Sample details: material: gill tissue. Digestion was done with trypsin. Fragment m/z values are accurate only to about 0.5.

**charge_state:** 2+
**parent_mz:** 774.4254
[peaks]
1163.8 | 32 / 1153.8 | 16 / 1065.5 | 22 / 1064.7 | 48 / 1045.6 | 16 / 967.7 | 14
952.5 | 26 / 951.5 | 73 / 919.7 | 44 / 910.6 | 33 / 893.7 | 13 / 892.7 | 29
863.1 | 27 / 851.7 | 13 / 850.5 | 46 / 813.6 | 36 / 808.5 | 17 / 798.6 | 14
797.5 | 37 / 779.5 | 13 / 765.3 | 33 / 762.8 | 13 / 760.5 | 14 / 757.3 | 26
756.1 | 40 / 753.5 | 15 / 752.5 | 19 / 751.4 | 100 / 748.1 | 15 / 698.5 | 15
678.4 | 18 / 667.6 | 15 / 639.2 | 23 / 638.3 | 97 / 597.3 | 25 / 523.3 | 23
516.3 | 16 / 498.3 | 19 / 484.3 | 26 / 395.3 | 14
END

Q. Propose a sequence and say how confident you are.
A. IEAAVITVLDQGYR
Confidence: 0.99

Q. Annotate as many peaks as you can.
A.
m/z 751.4: y6+
m/z 638.3: y5+
m/z 951.5: y8+
m/z 1064.7: y9+
m/z 850.5: y7+
m/z 797.5: b8+
m/z 765.3: precursor-H2O++
m/z 910.6: b9+
m/z 1163.8: y10+
m/z 892.7: b9-H2O+
m/z 952.5: y8+ iso1
m/z 484.3: b5+
m/z 597.3: b6+
m/z 639.2: y5+ iso1
m/z 523.3: y4+
m/z 1065.5: y9+ iso1
m/z 752.5: y6+ iso1
m/z 1153.8: b11+
m/z 698.5: b7+
m/z 395.3: y3+
m/z 798.6: b8+ iso1
m/z 779.5: b8-H2O+
m/z 851.7: y7+ iso1
m/z 893.7: b9-H2O+ iso1

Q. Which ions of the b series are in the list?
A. b5, b6, b7, b8, b9 and b11.

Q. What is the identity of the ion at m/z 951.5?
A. m/z 951.5 is y8+: the last 8 residues (TVLDQGYR), charge 1+.

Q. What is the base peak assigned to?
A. m/z 751.4 represents y6+, namely the last 6 residues (LDQGYR), charge 1+.

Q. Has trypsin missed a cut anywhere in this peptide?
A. No missed cleavages.